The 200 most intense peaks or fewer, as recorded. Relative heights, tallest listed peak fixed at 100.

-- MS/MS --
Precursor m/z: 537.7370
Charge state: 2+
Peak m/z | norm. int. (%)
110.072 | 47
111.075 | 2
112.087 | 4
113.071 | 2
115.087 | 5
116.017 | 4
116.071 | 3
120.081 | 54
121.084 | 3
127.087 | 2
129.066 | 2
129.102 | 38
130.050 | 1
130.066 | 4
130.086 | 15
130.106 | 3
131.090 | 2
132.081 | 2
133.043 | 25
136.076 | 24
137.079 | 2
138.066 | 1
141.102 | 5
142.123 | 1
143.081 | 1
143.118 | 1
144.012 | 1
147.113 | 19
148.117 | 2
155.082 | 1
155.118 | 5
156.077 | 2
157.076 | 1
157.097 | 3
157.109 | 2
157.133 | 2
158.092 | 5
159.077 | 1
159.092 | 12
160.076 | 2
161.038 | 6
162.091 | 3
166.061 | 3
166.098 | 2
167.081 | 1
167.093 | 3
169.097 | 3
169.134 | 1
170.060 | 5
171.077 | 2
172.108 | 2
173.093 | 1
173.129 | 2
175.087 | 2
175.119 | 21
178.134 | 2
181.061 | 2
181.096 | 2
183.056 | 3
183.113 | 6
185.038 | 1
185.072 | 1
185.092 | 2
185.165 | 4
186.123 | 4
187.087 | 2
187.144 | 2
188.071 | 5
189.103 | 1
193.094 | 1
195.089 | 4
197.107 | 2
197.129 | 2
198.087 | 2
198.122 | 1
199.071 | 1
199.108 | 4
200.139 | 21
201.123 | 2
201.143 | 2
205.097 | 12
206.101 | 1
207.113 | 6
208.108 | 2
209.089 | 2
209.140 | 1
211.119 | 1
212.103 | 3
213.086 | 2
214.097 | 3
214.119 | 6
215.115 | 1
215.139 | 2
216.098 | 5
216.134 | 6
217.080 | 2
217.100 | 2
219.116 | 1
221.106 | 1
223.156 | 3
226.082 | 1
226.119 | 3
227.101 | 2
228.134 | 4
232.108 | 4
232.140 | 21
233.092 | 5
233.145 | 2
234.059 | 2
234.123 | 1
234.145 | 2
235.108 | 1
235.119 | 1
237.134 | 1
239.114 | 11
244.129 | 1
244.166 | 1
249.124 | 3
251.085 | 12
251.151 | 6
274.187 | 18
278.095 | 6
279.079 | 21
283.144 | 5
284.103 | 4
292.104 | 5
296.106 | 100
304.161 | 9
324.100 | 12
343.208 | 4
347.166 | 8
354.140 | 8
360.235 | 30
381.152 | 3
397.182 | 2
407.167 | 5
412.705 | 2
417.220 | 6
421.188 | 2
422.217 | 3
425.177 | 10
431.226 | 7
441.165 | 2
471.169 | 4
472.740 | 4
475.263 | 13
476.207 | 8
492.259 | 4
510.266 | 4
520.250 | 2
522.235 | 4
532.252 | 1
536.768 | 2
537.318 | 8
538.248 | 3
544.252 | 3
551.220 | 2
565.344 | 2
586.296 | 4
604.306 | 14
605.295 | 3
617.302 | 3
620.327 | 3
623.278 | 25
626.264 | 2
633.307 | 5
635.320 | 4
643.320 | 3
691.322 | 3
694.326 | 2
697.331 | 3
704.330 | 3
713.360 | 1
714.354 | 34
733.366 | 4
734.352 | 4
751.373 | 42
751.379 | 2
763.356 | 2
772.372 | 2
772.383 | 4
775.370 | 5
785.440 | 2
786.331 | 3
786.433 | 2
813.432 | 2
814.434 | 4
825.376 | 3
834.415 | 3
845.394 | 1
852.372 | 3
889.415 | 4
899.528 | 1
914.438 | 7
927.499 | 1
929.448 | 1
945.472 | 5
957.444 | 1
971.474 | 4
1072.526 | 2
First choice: C[+57.0215]YFEDGRK
Posterior probability: 99%
Elemental formula: C46H67N13O15S
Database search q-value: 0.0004
Precursor neutral mass: 1073.459 Da
Residues the ladder does not order: G6-R7
Labelled peaks: 296.106 a2, 120.081 immonium F, 751.373 y6, 129.102 y1-H2O, 360.235 y3, 133.043 a1, 136.076 immonium Y, 147.113 y1, 130.086 y1-NH3, 604.306 y5, 475.263 y4, 324.100 b2, 914.438 y7, 734.352 y6-NH3, 471.169 b3, 586.296 y5-H2O, 733.366 y6-H2O, 343.208 y3-NH3, 112.087 immonium R-NH3, 121.084 immonium F isotope, 148.117 y1 isotope, 131.090 y1-NH3 isotope, 137.079 immonium Y isotope

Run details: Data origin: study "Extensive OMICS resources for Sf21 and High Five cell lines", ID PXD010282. Species listed for the study: Spodoptera frugiperda and Trichoplusia ni. Recorded for this sample: strain: Sf21; material: cells; extract: tryptic peptides, high pH reversed-phase prefractionated; method: MaxQuant Andromeda peak list, HCD FTMS. Peptides were generated by digestion with trypsin. Where isotope peaks gave a fragment's charge, it was converted to its singly charged m/z.